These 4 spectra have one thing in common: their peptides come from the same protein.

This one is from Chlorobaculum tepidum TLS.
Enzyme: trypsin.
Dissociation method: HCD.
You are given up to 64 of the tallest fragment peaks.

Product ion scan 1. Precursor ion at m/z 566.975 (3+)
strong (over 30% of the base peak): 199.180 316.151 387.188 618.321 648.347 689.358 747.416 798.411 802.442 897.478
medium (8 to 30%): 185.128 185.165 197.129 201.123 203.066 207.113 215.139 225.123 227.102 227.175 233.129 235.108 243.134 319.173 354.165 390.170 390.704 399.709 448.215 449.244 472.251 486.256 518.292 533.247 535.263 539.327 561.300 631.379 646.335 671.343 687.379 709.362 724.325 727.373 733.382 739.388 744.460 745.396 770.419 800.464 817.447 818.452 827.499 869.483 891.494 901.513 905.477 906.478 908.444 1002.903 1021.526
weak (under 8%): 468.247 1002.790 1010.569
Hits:
- RTDVPGTAVLAGIEGSR, 0.99
Ions assigned: [(319.173, "y3"), (448.215, "y4"), (561.300, "y5"), (618.321, "y6"), (689.358, "y7"), (802.442, "y8"), (901.513, "y9"), (472.251, "b4"), (727.373, "b7"), (798.411, "b8"), (399.709, "b8(2+)"), (897.478, "b9"), (449.244, "b9(2+)"), (1010.569, "b10"), (671.343, "y7-18"), (709.362, "b7-18"), (390.704, "b8-18(2+)"), (770.419, "a8"), (869.483, "a9"), (185.128, "internal LA"), (197.129, "internal VP"), (316.151, "internal TDV"), (387.188, "internal IEGS")]
Probable co-eluting peptide: LEM[Oxidation]LLETLR (2+), giving b2 243.134, b3 390.170, y4 518.292, y5 631.379, y6 744.460, y7 891.494

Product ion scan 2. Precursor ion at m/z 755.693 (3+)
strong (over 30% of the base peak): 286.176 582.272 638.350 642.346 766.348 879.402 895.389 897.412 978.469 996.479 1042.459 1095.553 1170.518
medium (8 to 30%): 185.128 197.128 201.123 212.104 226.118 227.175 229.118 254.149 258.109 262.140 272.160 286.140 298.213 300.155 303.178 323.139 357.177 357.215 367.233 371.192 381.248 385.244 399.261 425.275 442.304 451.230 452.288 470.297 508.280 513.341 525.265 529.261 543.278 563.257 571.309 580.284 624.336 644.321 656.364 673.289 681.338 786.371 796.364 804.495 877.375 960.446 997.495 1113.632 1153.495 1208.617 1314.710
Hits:
- ALEHMVDTVVQFEGENYQR, 0.99
Ions assigned: [(303.178, "y2"), (580.284, "y4"), (766.348, "y6"), (895.389, "y7"), (1042.459, "y8"), (1170.518, "y9"), (185.128, "b2"), (451.230, "b4"), (226.118, "b4(2+)"), (582.272, "b5"), (681.338, "b6"), (796.364, "b7"), (897.412, "b8"), (996.479, "b9"), (1095.553, "b10"), (563.257, "y4-17"), (877.375, "y7-18"), (1153.495, "y9-17"), (879.402, "b8-18"), (978.469, "b9-18"), (286.176, "a3"), (201.123, "internal TV")]

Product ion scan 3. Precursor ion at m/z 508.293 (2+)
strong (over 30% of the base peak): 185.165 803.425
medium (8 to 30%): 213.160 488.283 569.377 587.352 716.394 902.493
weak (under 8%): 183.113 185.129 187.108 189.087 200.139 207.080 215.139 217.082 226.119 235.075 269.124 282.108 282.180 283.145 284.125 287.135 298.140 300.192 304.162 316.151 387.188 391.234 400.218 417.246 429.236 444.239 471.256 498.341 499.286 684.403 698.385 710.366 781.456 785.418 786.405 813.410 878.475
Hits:
- LVSEVALER, 0.99
Ions assigned: [(304.162, "y2"), (417.246, "y3"), (488.283, "y4"), (587.352, "y5"), (716.394, "y6"), (803.425, "y7"), (902.493, "y8"), (213.160, "b2"), (300.192, "b3"), (429.236, "b4"), (287.135, "y2-17"), (400.218, "y3-17"), (471.256, "y4-17"), (698.385, "y6-18"), (785.418, "y7-18"), (786.405, "y7-17"), (282.180, "b3-18"), (185.165, "a2"), (499.286, "prec-18(2+)"), (185.129, "internal AL"), (187.108, "internal VS"), (189.087, "internal SE-28"), (217.082, "internal SE"), (298.140, "internal VSE-18"), (316.151, "internal VSE"), (387.188, "internal SEVA")]

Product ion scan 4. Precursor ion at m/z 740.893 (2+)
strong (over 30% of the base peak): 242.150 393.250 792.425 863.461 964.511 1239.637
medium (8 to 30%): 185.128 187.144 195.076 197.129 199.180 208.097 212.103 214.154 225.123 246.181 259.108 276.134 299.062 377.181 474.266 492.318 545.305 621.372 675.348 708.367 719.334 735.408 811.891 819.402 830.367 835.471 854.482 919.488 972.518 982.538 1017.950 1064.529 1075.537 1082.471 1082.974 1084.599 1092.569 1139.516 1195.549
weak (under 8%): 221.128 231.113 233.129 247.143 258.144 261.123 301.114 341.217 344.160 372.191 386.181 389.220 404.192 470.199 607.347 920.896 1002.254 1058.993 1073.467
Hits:
- LQFQTAGQDVFVK, 0.99
Ions assigned: [(246.181, "y2"), (393.250, "y3"), (492.318, "y4"), (607.347, "y5"), (735.408, "y6"), (792.425, "y7"), (863.461, "y8"), (964.511, "y9"), (1092.569, "y10"), (1239.637, "y11"), (242.150, "b2"), (389.220, "b3"), (1075.537, "y10-17"), (675.348, "y12-18(2+)"), (225.123, "b2-17"), (372.191, "b3-17"), (214.154, "a2"), (247.143, "internal VF"), (276.134, "internal QF"), (301.114, "internal GQD"), (377.181, "internal FQT"), (404.192, "internal QFQ")]

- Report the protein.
  DNA repair protein RadA (radA, Q8KD59).

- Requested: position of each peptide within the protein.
  LVSEVALER (146-154), ALEHMVDTVVQFEGENYQR (225-243), RTDVPGTAVLAGIEGSR (285-301), LQFQTAGQDVFVK (342-354).

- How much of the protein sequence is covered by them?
  In residues: 58 of 456, or 13%.